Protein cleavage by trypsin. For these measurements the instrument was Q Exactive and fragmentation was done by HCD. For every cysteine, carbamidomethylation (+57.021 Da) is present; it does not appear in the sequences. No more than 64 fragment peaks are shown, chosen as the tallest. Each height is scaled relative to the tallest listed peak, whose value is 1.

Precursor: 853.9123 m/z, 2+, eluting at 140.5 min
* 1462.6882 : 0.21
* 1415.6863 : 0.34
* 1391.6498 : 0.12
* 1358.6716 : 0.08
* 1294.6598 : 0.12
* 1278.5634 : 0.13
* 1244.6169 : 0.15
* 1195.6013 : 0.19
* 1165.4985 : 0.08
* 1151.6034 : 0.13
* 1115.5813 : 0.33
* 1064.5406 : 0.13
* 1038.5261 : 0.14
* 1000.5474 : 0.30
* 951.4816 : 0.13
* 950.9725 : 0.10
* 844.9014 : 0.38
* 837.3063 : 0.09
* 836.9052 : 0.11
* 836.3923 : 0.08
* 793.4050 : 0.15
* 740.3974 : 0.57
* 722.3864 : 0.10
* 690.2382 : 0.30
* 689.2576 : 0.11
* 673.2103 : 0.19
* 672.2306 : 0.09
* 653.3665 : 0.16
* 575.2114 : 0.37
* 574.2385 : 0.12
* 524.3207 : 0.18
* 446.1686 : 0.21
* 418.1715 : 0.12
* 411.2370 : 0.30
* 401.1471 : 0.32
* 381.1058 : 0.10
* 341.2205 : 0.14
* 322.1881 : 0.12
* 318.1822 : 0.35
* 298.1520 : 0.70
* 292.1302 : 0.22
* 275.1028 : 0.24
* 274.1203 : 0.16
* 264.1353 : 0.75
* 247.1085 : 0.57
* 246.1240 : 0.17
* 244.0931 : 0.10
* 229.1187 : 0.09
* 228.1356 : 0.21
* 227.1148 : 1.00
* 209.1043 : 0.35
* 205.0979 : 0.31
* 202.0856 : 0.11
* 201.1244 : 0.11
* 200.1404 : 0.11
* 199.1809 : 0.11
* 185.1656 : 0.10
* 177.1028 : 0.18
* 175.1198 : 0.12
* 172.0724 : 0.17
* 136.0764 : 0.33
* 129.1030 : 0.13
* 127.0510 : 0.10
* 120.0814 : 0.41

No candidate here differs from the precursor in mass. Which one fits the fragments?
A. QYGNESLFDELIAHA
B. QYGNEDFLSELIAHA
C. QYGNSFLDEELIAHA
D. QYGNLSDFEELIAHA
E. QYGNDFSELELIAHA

Option B.

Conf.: confident
Interpreted peaks:
- 120.0814: immonium F
- 136.0764: immonium Y
- 172.0724: internal GN
- 201.1244: internal LS
- 209.1043: y2-H2O
- 227.1148: y2
- 244.0931: internal NE
- 264.1353: a2
- 274.1203: b2-H2O
- 275.1028: b2-NH3
- 292.1302: b2
- 298.1520: y3
- 322.1881: internal IAH
- 411.2370: y4
- 446.1686: b4-NH3
- 524.3207: y5
- 575.2114: b5-NH3
- 653.3665: y6
- 689.2576: b6-H2O
- 690.2382: b6-NH3
- 722.3864: y7-H2O
- 740.3974: y7
- 837.3063: b7-NH3
- 844.9014: precursor-H2O(2+)
- 1000.5474: y9
- 1115.5813: y10
- 1244.6169: y11
- 1278.5634: b11-H2O
- 1358.6716: y12
- 1391.6498: b12-H2O
- 1415.6863: y13
- 1462.6882: b13-H2O